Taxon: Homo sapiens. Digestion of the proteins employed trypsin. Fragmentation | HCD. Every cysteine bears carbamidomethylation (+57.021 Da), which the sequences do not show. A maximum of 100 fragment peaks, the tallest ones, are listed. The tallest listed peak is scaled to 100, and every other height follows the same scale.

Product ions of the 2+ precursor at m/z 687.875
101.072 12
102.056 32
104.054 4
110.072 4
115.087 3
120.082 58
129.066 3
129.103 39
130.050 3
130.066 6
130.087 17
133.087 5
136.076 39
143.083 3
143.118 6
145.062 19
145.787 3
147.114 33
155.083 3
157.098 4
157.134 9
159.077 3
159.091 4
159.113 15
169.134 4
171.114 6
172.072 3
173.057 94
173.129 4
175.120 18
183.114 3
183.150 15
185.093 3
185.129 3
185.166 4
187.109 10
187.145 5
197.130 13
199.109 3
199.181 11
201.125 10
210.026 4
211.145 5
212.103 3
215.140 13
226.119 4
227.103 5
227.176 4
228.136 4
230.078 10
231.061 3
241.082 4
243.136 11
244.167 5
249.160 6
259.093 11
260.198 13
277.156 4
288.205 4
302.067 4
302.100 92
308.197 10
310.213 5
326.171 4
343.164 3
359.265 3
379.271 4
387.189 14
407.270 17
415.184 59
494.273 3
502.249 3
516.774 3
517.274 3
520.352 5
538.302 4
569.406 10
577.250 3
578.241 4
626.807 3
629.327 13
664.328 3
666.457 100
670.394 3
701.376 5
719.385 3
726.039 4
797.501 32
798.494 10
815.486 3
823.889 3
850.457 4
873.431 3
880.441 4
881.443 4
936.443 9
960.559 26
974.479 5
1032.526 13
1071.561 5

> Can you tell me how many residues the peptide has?
Residue count: 11.

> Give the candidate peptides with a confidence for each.
(carb)-EELYMPPLVIK
Conf.: very strong

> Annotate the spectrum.
- y6+, 666.457
- b1+, 173.057
- b2+, 302.100
- b3+, 415.184
- imm. Y, 136.076
- y1-H2O+, 129.103
- y1+, 147.114
- y7+, 797.501
- imm. E, 102.056
- y8+, 960.559
- a1+, 145.062
- internal-PPLV, 407.270
- y1-NH3+, 130.087
- internal-PL-CO, 183.150
- a3+, 387.189
- internal-EL-CO, 215.140
- y2+, 260.198
- internal-EL, 243.136
- y5+, 569.406
- internal-PPL, 308.197
- internal-LY-CO, 249.160
- internal-PLV, 310.213
- internal-PL, 211.145
- internal-PPLVI, 520.352
- imm. M, 104.054
- internal-LY, 277.156
- b4+, 578.241
- y3+, 359.265

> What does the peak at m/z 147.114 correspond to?
The peak at m/z 147.114 is the ion y1+, which here means the last residue (K), charge 1+.